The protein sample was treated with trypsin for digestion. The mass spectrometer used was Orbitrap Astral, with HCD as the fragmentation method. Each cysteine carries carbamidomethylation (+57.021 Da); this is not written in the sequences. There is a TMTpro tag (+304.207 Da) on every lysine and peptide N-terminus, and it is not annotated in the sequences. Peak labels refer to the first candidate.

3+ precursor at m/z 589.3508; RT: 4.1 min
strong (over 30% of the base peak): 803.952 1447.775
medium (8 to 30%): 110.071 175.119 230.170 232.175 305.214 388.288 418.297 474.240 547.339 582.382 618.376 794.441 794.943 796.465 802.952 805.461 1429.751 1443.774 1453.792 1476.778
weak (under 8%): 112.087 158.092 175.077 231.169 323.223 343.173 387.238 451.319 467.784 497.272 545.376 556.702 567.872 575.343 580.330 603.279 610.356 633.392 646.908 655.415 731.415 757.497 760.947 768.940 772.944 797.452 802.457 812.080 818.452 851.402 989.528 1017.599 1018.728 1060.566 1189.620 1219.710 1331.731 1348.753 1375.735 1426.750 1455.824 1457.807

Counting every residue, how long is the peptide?
Length: 11 residues.

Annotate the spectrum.
175.119 (y(1)); 474.240 (y(5)); 582.382 (b(5) 2+); 547.339 (b(2)); 305.214 (cleaved tag); 418.297 (b(1)); 796.465 (b(10) 2+); 618.376 (b(3)); 760.947 (b(9) 2+); 610.356 (y(9) 2+); 603.279 (y(6)); 1219.710 (y(9)); 158.092 (y(1)-NH3); 343.173 (y(4)-NH3); 1348.753 (y(10)); 646.908 (b(6) 2+); 112.087 (immonium R-NH3)

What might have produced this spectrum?
LEALKENGGAR
Reliability: near certain
Other candidates: none found